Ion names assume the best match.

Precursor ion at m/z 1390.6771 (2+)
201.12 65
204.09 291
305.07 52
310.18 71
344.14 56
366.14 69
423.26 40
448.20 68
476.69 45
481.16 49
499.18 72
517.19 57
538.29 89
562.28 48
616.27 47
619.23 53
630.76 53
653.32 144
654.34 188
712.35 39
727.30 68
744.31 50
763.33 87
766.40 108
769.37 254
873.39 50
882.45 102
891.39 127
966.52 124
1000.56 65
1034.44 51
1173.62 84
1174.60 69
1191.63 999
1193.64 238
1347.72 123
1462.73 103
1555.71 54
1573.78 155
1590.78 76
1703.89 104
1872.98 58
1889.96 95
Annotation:
310.18	y2+
423.26	y3+
538.29	y4+
653.32	y5+
766.40	y6+
966.52	y8+
1191.63	y11+
1347.72	y13+
1462.73	y14+
1590.78	y15+
1703.89	y16+
1889.96	y17+
517.19	b6+
744.31	b8+
891.39	b9+
1173.62	y11-H2O+
1174.60	y11-NH3+
1573.78	y15-NH3+
499.18	b6-H2O+
727.30	b8-NH3+
873.39	b9-H2O+
201.12	int(SL)
448.20	int(NFW)
Proposed sequence: AGDGTDINFWIQDGVPGASLLDDLYK (secure)
Mods: none; Formula: C125H186N30O42; Precursor mass error: +2.0 ppm; Order not fixed by the main ion series: A1-D6, I7-N8, G14-V15, P16-A18, S19-L20, Y25-K26

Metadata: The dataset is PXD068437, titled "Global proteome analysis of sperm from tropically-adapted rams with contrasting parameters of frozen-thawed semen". Taxonomy: Ovis aries. Enzymatic digestion was performed using trypsin. The instrument used was Q Exactive Plus.